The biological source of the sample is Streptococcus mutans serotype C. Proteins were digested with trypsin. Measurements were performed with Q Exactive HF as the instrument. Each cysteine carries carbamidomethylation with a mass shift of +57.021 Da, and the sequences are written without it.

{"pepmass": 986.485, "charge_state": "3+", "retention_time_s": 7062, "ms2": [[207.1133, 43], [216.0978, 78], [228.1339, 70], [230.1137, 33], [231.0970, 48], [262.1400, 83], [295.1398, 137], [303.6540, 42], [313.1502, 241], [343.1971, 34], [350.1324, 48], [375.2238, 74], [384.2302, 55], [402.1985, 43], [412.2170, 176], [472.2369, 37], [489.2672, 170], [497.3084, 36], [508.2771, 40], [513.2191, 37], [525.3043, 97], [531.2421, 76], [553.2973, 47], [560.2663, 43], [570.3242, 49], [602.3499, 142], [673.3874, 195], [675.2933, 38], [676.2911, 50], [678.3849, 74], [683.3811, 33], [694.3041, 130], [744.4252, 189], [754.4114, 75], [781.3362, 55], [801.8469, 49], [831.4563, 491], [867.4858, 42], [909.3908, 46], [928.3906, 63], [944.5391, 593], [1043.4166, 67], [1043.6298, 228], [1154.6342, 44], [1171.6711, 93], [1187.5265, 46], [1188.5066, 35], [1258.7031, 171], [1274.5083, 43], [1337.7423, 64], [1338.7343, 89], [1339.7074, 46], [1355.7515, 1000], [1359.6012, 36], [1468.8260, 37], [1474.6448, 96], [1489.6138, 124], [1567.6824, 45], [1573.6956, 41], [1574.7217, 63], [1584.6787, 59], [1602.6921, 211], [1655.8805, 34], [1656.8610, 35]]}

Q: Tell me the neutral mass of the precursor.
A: Computed: 2956.433 Da. Method: (m/z − 1.00728) × 3.

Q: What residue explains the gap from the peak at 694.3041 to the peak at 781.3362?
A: The separation is 87.0321, consistent with serine (S) at residue mass 87.0320.

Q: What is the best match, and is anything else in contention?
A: GDKTEYSFDSGSTNLPSQVLSAALNLDK
Assignment confidence: 0.99
Other candidates: nothing close

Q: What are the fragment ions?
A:
216.10: int. TN
228.13: int. NL
230.11: int. SAA
231.10: int. TE
262.14: y2
295.14: int. PSQ-H2O
313.15: int. PSQ
343.20: int. LSAA
350.13: int. SFD
375.22: y3
402.20: b4
412.22: int. NLPS
472.24: y4-NH3
489.27: y4
513.22: b9-H2O^2+
525.30: int. PSQVL
531.24: b5
602.35: y5
673.39: y6
676.29: b6-H2O
678.38: y13^2+
694.30: b6
744.43: y7
781.34: b7
801.85: b15^2+
831.46: y8
944.54: y9
1154.63: y11-NH3
1171.67: y11
1258.70: y12
1274.51: b12
1337.74: y13-H2O
1338.73: y13-NH3
1355.75: y13
1468.83: y14
1489.61: b14
1584.68: b15-H2O
1602.69: b15

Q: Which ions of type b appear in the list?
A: b4, b5, b6, b7, b12, b14 and b15.

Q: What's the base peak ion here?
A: That peak, m/z 1355.7515, is y13: the last 13 residues (PSQVLSAALNLDK), charge 1+.

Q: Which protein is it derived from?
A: Foldase protein PrsA (prsA, Q8CVC6), residues 184 to 211.

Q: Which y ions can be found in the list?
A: y2, y3, y4, y5, y6, y7, y8, y9, y11, y12, y13 and y14.